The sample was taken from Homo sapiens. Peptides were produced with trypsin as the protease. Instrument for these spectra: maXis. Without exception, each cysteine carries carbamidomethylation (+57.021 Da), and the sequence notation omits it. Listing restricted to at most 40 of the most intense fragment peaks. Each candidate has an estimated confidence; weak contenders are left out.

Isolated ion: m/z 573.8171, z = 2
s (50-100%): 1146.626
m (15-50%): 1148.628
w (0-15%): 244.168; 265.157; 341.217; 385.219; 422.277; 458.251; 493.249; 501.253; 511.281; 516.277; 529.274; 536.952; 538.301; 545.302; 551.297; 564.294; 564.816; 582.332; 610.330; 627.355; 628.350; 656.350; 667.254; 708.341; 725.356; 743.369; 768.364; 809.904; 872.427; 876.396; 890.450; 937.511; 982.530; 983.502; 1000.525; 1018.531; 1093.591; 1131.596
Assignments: -
Top hit: no reliable match